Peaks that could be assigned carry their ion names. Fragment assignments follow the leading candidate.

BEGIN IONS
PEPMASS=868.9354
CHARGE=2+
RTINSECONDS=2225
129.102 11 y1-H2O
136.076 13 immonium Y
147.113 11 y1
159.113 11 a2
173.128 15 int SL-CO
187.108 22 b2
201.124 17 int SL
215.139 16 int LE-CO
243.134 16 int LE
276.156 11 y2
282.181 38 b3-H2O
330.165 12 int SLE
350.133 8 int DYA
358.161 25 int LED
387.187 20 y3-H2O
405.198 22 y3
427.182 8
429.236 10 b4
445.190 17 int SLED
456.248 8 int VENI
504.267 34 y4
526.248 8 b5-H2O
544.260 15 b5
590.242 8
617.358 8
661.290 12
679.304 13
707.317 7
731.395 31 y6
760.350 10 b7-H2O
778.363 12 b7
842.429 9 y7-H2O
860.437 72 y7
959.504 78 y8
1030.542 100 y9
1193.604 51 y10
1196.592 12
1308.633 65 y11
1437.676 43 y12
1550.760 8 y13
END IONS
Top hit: VSLEDYAVENIVEEK (prob. 99%)
Precursor error: +2.7 ppm | Matched intensity: 93% | Cleavages seen: 12 of 14 | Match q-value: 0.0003 | Species: Cellulophaga lytica | Termini: one end was not made by the enzyme

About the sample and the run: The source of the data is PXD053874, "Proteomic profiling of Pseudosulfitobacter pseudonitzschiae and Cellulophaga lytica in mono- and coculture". The study's record names Cellulophaga lytica and Pseudosulfitobacter pseudonitzschiae. The protein sample was treated with trypsin for digestion. Note that the data were acquired on Orbitrap Exploris 480 with HCD fragmentation.